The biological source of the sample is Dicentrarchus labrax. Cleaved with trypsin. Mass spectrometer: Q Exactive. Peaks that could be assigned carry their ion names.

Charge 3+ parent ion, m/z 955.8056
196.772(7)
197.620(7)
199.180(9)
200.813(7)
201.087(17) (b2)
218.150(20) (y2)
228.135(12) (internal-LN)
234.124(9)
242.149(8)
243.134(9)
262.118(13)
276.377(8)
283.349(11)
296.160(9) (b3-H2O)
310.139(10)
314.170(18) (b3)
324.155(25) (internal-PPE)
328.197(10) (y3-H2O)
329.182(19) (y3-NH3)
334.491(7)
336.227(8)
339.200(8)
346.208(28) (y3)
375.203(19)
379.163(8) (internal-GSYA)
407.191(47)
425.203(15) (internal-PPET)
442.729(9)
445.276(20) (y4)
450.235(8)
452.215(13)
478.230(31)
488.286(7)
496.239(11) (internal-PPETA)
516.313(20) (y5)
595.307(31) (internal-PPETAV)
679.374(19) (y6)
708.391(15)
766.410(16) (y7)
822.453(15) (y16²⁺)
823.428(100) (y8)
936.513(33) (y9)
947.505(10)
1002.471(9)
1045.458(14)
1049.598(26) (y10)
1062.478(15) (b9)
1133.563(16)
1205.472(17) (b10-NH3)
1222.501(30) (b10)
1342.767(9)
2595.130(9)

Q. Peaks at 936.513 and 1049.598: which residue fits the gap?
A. For a gap of 113.085, the match is leucine or isoleucine (L/I), with residue mass 113.084.

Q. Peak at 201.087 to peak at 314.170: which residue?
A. The step is 113.083; leucine or isoleucine (L/I) has residue mass 113.084 and matches it.

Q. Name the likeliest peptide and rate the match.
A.
  EAILNDENYC[Carbamidomethyl]PPETAVLLGSYAVQAK: 0.99